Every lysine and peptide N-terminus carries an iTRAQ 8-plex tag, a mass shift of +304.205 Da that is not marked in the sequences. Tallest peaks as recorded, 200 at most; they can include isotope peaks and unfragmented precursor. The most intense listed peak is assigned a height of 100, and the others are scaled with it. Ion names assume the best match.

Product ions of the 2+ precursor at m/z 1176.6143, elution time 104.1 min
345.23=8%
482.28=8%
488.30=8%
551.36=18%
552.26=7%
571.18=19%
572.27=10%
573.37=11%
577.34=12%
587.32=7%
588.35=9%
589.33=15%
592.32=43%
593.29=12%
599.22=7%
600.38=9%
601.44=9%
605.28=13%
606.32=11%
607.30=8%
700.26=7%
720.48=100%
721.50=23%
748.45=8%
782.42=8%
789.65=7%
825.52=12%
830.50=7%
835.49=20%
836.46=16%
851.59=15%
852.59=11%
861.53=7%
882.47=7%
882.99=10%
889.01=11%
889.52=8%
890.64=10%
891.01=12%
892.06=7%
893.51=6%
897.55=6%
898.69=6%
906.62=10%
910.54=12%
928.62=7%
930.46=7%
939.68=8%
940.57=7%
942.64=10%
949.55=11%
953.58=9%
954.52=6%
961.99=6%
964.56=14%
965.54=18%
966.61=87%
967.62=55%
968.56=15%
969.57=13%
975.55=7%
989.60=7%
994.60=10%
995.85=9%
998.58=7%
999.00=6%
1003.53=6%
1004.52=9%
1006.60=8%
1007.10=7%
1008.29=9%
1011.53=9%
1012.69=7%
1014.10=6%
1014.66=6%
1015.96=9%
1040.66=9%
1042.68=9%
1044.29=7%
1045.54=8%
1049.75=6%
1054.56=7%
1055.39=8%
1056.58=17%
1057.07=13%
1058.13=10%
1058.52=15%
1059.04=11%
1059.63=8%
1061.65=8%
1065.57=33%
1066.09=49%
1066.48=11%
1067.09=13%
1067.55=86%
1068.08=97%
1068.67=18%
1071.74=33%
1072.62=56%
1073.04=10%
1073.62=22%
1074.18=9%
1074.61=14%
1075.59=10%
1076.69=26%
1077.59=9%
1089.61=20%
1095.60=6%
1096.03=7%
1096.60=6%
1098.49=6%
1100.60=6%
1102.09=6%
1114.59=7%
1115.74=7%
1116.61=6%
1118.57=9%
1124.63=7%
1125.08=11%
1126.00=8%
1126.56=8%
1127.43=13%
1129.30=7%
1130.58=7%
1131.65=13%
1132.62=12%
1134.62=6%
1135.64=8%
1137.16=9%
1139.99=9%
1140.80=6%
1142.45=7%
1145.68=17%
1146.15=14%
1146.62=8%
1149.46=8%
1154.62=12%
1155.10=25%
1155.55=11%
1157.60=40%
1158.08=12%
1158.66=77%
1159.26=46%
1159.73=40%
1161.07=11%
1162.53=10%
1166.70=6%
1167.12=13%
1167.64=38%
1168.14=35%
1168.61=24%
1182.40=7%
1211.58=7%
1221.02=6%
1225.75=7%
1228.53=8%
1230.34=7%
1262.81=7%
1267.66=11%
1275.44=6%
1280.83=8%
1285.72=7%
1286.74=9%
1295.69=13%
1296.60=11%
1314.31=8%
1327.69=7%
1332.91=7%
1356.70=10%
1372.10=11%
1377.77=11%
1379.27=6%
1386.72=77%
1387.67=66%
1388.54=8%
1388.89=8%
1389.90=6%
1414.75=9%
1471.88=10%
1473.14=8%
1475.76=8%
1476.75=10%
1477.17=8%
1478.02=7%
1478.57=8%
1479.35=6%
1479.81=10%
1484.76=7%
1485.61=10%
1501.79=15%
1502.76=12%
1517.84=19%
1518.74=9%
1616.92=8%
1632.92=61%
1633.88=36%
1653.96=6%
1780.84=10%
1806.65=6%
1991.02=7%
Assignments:
345.23,y3
573.37,y5
720.48,y6
721.50,y6 isotope
835.49,y7
851.59,b2
949.55,b3-NH3
964.56,y8
966.61,b3
967.62,b3 isotope
1049.75,b4-H2O
1067.55,b4
1124.63,b5
1167.64,precursor-H2O++
1211.58,y10-NH3
1225.75,b6
1267.66,y11-H2O
1285.72,y11
1386.72,y12
1387.67,y12 isotope
1484.76,y13-NH3
1501.79,y13
1502.76,y13 isotope
1517.84,b8
1518.74,b8 isotope
1632.92,b9
1633.88,b9 isotope
1991.02,b12-NH3
Top hit: NKDTGTYEDFVEGLR (near certain, 99%)
Calculated mass: 2351.2219 Da; Mass error: -3.3 ppm; Intensity explained: 28%; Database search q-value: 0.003; Source protein: Myosin light chain 3 (Myl3, P16409); Protein's organism: Rattus norvegicus

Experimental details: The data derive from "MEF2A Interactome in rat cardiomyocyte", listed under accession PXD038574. The analysed material came from Rattus norvegicus. The sample: strain: Sprague Dawley; material: primary neonatal cardiomyocytes; treatment: anti-Flag immunoprecipitation; medium: DMEM/F12 with 10% fetal bovine serum; mixed conditions: 3 Flag-MEF2A transfected and 3 non-transfected control IPs. Proteolysis: trypsin. Instrument: Orbitrap Fusion (fragmentation by CID). Fragment masses are of low resolution, good to about 0.5 m/z.